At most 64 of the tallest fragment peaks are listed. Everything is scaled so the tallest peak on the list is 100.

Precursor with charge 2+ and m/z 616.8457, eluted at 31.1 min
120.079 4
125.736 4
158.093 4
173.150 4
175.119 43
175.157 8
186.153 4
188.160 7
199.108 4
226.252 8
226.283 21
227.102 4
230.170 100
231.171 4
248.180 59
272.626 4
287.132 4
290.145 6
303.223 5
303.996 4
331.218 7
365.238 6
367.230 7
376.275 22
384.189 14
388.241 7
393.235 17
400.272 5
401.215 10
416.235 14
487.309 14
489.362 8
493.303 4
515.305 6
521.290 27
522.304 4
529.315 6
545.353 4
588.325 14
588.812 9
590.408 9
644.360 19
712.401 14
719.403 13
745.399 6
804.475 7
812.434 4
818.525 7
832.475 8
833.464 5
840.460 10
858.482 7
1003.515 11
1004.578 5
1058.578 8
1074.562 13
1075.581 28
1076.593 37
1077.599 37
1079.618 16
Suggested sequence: (+229.16)-YQPTLPER (confident, 98%)
PTMs: a TMT 6/10/11-plex tag on the N-terminus; Precursor mass error: +0.4 ppm; Matched intensity: 35%; Cleavages seen: 4 of 7; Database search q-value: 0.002; Source protein: Glycoprotein-N-acetylgalactosamine 3-beta-galactosyltransferase 1 (C1GALT1, Q9NS00); Taxon: Homo sapiens; Order taken from the database: P3-L5, P6-E7
Annotation: 158.09 = y1-NH3; 175.12 = y1; 230.17 = intact tag; 287.13 = y2-NH3; 365.24 = a1; 384.19 = y3-NH3; 393.24 = b1; 401.22 = y3; 493.30 = a2; 521.29 = b2; 712.40 = y6; 832.48 = b5; 840.46 = y7; 1058.58 = b7

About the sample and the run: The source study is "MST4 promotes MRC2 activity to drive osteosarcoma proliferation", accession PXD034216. Sample organism: Homo sapiens. Recorded for this sample: strain: SaOS-2; material: osteosarcoma cells; tmt mix: MST4 overexpression and empty vector control, three replicates each. Peptides were generated by digestion with trypsin. The measurements used Orbitrap Fusion as the mass spectrometer and HCD for fragmentation.